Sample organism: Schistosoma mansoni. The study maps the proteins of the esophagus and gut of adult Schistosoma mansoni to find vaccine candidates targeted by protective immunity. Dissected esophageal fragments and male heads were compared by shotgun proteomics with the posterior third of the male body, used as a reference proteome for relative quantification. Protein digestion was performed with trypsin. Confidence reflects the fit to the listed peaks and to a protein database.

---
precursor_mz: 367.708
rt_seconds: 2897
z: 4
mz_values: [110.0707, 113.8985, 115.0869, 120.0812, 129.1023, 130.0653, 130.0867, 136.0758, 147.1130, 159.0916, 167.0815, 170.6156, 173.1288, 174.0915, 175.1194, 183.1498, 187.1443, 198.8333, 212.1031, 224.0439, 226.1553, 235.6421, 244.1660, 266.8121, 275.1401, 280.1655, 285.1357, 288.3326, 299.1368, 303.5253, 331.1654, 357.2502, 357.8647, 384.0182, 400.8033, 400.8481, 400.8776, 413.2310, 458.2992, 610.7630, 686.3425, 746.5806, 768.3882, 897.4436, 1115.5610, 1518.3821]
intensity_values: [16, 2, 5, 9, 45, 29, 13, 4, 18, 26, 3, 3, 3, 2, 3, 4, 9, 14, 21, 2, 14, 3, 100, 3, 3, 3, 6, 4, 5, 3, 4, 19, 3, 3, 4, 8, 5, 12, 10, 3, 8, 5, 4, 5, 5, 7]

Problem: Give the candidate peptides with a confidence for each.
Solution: KFHWSPNITLPK 99%

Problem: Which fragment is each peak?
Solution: {"147.1130": "y1", "244.1660": "y2", "357.2502": "y3", "458.2992": "y4", "413.2310": "b3", "686.3425": "b5", "897.4436": "b7", "129.1023": "y1-H2O", "130.0867": "y1-NH3", "226.1553": "y2-H2O", "170.6156": "y3-NH3++", "212.1031": "internal PN", "285.1357": "internal FH", "299.1368": "internal SPN", "110.0707": "imm. H", "120.0812": "imm. F", "159.0916": "imm. W"}

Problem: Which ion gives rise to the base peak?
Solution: Assignment for m/z 244.1660: y2, i.e. the last 2 residues (PK), charge 1+.

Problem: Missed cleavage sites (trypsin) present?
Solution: 1 skipped, after K1.

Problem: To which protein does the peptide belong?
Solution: Neuroblast differentiation-associated protein AHNAK (A0A913KUR9), residues 493 to 504.

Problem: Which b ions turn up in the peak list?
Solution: b3, b5 and b7.